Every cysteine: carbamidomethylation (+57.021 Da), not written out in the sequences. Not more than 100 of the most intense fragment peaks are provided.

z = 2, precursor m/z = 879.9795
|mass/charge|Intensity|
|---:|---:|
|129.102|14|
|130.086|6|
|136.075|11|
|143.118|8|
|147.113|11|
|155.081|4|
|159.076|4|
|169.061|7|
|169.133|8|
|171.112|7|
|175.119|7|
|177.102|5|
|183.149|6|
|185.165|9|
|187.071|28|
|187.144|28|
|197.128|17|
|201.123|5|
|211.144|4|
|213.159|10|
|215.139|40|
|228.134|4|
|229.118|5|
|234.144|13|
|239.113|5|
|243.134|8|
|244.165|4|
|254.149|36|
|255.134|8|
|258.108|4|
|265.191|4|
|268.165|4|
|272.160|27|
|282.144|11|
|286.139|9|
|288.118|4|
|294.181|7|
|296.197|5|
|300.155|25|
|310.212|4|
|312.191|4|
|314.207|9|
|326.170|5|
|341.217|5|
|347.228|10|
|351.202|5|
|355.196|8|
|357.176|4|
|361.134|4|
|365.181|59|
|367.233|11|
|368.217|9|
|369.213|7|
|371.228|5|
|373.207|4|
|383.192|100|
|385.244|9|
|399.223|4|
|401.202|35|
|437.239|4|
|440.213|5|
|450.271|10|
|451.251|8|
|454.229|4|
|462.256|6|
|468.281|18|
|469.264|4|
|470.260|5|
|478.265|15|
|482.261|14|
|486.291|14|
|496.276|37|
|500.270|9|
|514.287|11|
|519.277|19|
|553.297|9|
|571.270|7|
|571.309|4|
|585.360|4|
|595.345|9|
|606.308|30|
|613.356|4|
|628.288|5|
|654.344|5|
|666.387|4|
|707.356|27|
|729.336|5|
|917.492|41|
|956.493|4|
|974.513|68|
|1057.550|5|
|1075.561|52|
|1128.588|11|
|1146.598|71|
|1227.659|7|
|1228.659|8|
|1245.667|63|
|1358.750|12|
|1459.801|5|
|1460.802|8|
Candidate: EGITIVATGPLTSGDLSK, probability 0.99
Modified residues: none
Chemical formula: C76H131N19O28
Mass error: +1.9 ppm
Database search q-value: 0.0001
Protein's organism: Acetivibrio thermocellus
Precursor neutral mass: 1757.944 Da
Order not shown by the fragments: E1-G2, P10-L11
Explained peaks:
y1 +K	147.113
y2 +S	234.144
y3 +L	347.228
y4 +D	462.256
y5 +G	519.277
y6 +S	606.308
y7 +T	707.356
y9 +PL	917.492
y10 +G	974.513
y11 +T	1075.561
y12 +A	1146.598
y13 +V	1245.667
y14 +I	1358.750
y15 +T	1459.801
b2 +EG	187.071
b3 +I	300.155
b4 +T	401.202
b5 +I	514.287
b6 +V	613.356
y1-H2O	129.102
y1-NH3	130.086
y11-H2O	1057.550
y12-H2O	1128.588
y13-H2O	1227.659
b2-H2O	169.061
b3-H2O	282.144
b4-H2O	383.192
b5-H2O	496.276
b6-H2O	595.345
b7-H2O	666.387
a2	159.076
a3	272.160
a4	373.207
a5	486.291
a6	585.360
int. GI-CO	143.118
int. GP	155.081
int. GI	171.112
int. PL-CO	183.149
int. IV-CO	185.165
int. IT-CO	187.144
int. IT-H2O	197.128
int. LS	201.123
int. PL	211.144
int. IV	213.159
int. IT	215.139
int. DL	229.118
int. GPL	268.165
int. GDL	286.139
int. PLT-H2O	294.181
int. TIV-H2O	296.197
int. PLT	312.191
int. TIV	314.207
int. TSGD	361.134
int. TGPL	369.213
int. GITI	385.244
int. PLTS	399.223
int. PLTSGD	571.270
y13-H2O isotope	1228.659
y15 isotope	1460.802

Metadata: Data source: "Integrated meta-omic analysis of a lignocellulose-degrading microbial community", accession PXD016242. The sample: organism: SEM1b microbial consortium (Ruminiclostridium thermocellum, Coprothermobacter proteolyticus, Methanothermobacter thermautotrophicus and others); material: cells from culture; medium: spruce cellulose medium; time: 18 h. Cleavage enzyme: trypsin. Measured on Q Exactive (HCD).